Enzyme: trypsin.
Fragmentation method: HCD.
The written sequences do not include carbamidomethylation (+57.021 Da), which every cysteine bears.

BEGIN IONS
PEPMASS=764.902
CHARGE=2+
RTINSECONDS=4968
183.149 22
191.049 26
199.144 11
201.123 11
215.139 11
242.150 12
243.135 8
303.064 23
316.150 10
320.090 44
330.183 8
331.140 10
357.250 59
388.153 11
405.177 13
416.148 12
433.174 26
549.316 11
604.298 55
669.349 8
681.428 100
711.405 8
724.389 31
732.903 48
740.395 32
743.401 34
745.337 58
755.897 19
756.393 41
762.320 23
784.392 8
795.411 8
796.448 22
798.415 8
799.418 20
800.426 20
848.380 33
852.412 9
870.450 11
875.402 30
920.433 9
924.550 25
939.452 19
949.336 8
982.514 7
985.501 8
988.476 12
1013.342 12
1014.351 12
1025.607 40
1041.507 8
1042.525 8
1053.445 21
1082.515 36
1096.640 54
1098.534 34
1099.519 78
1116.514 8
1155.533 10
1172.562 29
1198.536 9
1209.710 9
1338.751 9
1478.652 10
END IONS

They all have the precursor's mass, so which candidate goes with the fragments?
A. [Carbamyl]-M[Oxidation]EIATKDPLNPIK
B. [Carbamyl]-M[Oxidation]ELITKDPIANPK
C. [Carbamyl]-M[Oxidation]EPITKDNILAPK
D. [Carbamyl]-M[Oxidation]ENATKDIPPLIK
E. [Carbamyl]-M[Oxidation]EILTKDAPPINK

Option A.

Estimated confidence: 0.99
Fragment ions:
191.049 b1
320.090 b2
357.250 y3
405.177 a3
433.174 b3
681.428 y6
732.903 precursor-CH4SO^2
755.897 precursor-H2O^2
756.393 precursor-NH3^2
796.448 y7
848.380 b7
924.550 y8
1025.607 y9
1041.507 b9-NH3
1096.640 y10
1155.533 b10-NH3
1172.562 b10
1209.710 y11
1338.751 y12